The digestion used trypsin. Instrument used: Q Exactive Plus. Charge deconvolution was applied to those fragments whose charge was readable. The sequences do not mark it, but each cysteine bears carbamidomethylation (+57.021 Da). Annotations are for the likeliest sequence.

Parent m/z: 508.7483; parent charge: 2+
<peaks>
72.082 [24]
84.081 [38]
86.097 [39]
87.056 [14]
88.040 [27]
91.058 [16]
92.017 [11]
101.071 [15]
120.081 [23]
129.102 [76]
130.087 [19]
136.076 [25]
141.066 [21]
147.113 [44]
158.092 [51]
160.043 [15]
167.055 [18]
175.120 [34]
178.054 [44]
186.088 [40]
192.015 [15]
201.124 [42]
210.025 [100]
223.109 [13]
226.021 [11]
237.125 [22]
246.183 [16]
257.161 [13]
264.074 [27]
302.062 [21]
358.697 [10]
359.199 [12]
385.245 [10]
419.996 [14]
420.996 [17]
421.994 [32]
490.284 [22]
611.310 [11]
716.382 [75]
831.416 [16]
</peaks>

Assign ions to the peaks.
84.081 imm. K-NH3
86.097 imm. L/I
87.056 a1
88.040 imm. D
129.102 y1-H2O
130.087 y1-NH3
147.113 y1
158.092 a2
186.088 b2
358.697 y6++
490.284 y4
716.382 y6
831.416 y7

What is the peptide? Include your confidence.
  NADPETLEK (very high)

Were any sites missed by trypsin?
It has none.

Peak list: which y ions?
y1, y4, y6 and y7.

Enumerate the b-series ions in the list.
b2.